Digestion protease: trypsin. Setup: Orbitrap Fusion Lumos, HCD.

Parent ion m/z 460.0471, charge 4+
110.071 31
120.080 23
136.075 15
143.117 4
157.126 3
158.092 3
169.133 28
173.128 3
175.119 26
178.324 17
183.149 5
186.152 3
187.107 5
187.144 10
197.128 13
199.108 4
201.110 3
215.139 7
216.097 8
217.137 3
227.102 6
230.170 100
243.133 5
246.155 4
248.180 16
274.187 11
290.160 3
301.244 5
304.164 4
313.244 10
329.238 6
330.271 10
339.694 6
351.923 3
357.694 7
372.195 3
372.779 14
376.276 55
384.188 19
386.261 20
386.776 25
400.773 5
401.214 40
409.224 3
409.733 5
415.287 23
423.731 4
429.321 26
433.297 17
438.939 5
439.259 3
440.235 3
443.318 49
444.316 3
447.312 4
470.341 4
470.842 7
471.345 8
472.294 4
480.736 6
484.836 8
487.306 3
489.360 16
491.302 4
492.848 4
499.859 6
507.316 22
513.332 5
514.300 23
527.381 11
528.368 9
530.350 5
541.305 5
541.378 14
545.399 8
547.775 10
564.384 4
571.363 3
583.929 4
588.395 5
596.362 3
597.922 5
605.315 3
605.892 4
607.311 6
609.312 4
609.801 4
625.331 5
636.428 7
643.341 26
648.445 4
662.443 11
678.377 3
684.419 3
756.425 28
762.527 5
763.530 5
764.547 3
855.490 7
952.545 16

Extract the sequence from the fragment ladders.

At charge 4+, a precursor m/z of 460.0471 gives a neutral mass of 1836.159 Da.

Reading from the C-terminal end, the y series starts at water plus a proton (19.018):
y1 175.119: +156.101 = R
y2 304.164: +129.045 = E
y3 401.214: +97.050 = P
y4 514.300: +113.086 = L/I
y5 643.341: +129.041 = E
y6 756.425: +113.084 = L/I
y7 855.490: +99.065 = V
y8 952.545: +97.055 = P
Delta (MH+ - last y): 884.62 = a gap that this step does not resolve

b ions: N-terminus first, starting mass one proton (1.007):
b2 471.345: +470.338 = possibly K(+229.16) + L/I
b3 528.368: +57.023 = G

Between the cleavages of b 528.368 and y 952.545, by the precursor mass: 357.26 = K(+229.16)

These steps get as far as (470.338 Da)GK(+229.16)PVLELPER, leaving the gaps open. Mass does not tell L from I, so L stands for either.

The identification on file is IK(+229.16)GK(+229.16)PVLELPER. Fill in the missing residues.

470.338 Da is IK(+229.16), whose residues add up to 470.342.
Calculated mass 1836.160 Da; observed 1836.159 Da.

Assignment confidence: 99%
Matched peaks:
230.170	intact tag
443.318	b4++
401.214	y3
756.425	y6
643.341	y5
175.119	y1
514.300	y4
384.188	y3-NH3
952.545	y8
541.378	b6++
662.443	b8++
528.368	b3
471.345	b2
855.490	y7
597.922	b7++
625.331	y5-H2O
304.164	y2
201.110	y3++
158.092	y1-NH3